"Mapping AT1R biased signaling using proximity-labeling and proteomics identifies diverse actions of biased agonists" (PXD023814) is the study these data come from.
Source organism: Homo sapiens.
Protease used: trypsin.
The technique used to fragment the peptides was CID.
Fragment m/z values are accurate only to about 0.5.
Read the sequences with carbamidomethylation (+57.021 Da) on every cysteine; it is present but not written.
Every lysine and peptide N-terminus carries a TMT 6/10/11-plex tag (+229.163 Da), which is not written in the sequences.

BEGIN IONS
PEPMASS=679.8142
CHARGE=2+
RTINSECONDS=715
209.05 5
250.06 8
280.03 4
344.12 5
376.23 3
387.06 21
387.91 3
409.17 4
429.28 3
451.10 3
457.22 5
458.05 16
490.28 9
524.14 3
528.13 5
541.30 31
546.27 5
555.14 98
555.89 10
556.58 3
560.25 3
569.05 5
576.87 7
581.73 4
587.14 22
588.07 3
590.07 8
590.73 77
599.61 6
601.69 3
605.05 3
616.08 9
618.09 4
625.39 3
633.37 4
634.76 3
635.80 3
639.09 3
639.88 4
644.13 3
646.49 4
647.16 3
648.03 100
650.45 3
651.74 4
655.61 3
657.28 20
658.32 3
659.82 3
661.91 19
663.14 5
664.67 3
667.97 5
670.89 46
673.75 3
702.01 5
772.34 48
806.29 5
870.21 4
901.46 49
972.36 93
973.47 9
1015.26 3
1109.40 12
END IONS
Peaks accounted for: y2 = 250.06 | y3 = 387.06 | y4 = 458.05 | y5 = 587.14 | y9 = 1015.26 | b1 = 344.12 | b2 = 457.22 | b4 = 657.28 | b5 = 772.34 | b6 = 901.46 | b7 = 972.36 | b8 = 1109.40 | b8 2+ = 555.14 | b9 2+ = 590.73 | y5-H2O = 569.05 | a2 = 429.28 | precursor-H2O 2+ = 670.89 | y3 isotope = 387.91 | y5 isotope = 588.07 | b4 isotope = 658.32 | b7 isotope = 973.47
Proposed peptides: {"NLAEDEAHAC": 0.99}
Elemental formula: C52[13C]4H88N15[15N]O21S | Calculated mass: 1357.6135 Da | Share of listed intensity explained: 63% | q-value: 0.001